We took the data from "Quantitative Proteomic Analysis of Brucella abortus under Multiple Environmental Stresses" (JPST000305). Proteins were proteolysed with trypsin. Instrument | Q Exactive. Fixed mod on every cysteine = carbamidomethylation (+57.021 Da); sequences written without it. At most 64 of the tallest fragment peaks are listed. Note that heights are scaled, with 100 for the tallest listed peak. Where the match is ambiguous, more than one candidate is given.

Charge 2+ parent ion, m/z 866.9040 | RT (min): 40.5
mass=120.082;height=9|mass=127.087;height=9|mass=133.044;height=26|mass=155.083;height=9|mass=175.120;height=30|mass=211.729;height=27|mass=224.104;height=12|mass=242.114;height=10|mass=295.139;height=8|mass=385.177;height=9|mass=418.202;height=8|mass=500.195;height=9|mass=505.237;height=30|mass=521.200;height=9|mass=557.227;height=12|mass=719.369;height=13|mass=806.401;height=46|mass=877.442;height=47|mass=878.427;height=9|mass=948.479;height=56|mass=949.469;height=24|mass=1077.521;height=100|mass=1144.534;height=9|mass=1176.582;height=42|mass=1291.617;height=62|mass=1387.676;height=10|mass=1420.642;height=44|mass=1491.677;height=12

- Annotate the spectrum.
  175.12: y1 | 418.20: y4 | 505.24: y5 | 719.37: y7 | 806.40: y8 | 877.44: y9 | 948.48: y10 | 1077.52: y11 | 1176.58: y12 | 1291.62: y13 | 1420.64: y14 | 1491.68: y15 | 155.08: b2 | 242.11: b3 | 557.23: b6 | 224.10: b3-H2O | 295.14: b4-H2O | 127.09: a2

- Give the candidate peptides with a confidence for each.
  {"GPSAEDVEAASTLSAGDR": "confident"}

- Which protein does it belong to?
  Hypothetical cytochrome c-type biogenesis protein (BruAb1_0626, Q57ED3), residues 286 to 303.

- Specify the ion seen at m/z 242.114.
  Ion: b3. m/z: 242.114. Corresponds to the first 3 residues (GPS), charge 1+.

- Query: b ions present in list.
  b2, b3 and b6.